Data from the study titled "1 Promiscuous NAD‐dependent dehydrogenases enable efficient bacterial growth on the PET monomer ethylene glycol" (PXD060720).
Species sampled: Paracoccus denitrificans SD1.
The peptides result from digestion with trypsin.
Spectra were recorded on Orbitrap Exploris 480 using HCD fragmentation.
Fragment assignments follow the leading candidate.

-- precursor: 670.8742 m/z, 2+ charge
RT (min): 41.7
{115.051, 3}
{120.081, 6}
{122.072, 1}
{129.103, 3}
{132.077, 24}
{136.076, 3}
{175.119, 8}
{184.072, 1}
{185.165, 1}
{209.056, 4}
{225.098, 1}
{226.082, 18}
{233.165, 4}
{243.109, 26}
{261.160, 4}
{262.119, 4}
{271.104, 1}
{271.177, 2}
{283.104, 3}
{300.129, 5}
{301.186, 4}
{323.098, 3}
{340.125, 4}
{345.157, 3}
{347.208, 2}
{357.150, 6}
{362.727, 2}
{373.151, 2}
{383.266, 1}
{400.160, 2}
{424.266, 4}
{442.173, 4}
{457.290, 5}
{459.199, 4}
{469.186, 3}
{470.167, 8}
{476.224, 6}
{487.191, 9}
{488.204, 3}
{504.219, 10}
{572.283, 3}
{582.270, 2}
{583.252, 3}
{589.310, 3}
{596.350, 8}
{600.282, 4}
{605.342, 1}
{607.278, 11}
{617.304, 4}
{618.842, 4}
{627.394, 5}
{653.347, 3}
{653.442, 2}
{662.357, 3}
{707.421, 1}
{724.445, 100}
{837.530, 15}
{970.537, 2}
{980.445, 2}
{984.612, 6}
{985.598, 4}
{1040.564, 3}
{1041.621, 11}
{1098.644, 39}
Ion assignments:
int GG	115.051
imm F	120.081
y_1-H2O	129.103
b_2-H2O	225.098
b_2-NH3	226.082
int FI-CO	233.165
b_2	243.109
int FI	261.160
int GGF	262.119
b_3-NH3	283.104
b_3	300.129
y_3	301.186
b_4-NH3	340.125
b_4	357.150
y_7^2	362.727
int PGIR	424.266
y_4	457.290
a_5	476.224
b_5-NH3	487.191
b_5	504.219
b_12-NH3^2	589.310
b_6-NH3	600.282
y_12-NH3^2	605.342
b_6	617.304
y_6	627.394
precursor-NH3^2	662.357
y_7-NH3	707.421
y_7	724.445
y_8	837.530
b_10	1040.564
y_10	1041.621
y_11	1098.644
ID: NQGGFIPGIRPGK
Probability correct: 99%
PTMs: none
Elemental formula: C60H97N19O16
Monoisotopic mass: 1339.7361 Da
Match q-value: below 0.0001
Protein: Protein translocase subunit SecY (secY, P72179)
Residues: 71-83
Neutral mass: 1339.734 Da